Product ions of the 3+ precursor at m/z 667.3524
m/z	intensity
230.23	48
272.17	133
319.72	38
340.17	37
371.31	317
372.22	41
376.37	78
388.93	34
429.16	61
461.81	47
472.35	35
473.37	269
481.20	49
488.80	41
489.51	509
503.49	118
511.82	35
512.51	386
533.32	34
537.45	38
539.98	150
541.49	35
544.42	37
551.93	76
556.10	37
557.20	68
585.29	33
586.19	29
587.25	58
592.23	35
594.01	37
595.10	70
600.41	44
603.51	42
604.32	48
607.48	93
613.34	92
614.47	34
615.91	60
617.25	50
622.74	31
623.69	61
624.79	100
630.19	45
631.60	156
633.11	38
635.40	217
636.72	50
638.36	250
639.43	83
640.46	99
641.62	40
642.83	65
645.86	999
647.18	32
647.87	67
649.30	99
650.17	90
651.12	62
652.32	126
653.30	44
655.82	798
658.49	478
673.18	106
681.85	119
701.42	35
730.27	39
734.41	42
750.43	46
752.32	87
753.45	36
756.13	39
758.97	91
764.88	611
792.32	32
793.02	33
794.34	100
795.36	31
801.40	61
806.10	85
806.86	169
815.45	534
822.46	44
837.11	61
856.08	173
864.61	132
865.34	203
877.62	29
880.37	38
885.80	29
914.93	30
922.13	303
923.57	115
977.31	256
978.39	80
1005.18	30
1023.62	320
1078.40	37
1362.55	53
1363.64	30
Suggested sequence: (+229.16)-AQDSYQTPQNPGIVPR
Assignment confidence: high
Formula: C84[13C]4H139N24[15N]O28
Intensity explained: 38%
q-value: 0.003
Protein: Serine/threonine-protein kinase SMG1 (SMG1, Q96Q15)
Residues: 2233-2248
Neutral mass: 1999.035 Da
Order not shown by the fragments: A1-Q2, S4-Y5, P15-R16
Annotated peaks: [(272.17, "y2"), (371.31, "y3"), (372.22, "y3 iso1"), (429.16, "b2"), (489.51, "y9++"), (512.51, "b7++"), (539.98, "y10++"), (541.49, "y5"), (544.42, "b3"), (613.34, "b4-H2O"), (614.47, "b4-H2O iso1"), (624.79, "b9++"), (638.36, "y6"), (639.43, "y6 iso1"), (681.85, "b10++"), (734.41, "y7-H2O"), (752.32, "y7"), (753.45, "y7 iso1"), (758.97, "b12++"), (794.34, "b5"), (795.36, "b5 iso1"), (815.45, "b13++"), (856.08, "b14-H2O++"), (865.34, "b14++"), (880.37, "y8"), (977.31, "y9"), (978.39, "y9 iso1"), (1023.62, "b7"), (1362.55, "b10"), (1363.64, "b10 iso1")]

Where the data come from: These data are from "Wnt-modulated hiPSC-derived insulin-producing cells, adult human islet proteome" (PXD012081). The material is from Homo sapiens. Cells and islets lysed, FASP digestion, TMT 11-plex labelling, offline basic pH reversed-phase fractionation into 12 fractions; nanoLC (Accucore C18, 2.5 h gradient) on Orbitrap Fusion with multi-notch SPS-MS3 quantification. Conditions of this sample: run type: fraction series; material: hiPSC-derived pancreatic endocrine cells and adult pancreatic islets (mixed in TMT pool); extract: basic pH reversed-phase peptide fraction. Proteins were proteolysed with trypsin. Recorded with CID fragmentation (instrument: Orbitrap Fusion). Expect fragment mass errors of up to 0.5 m/z.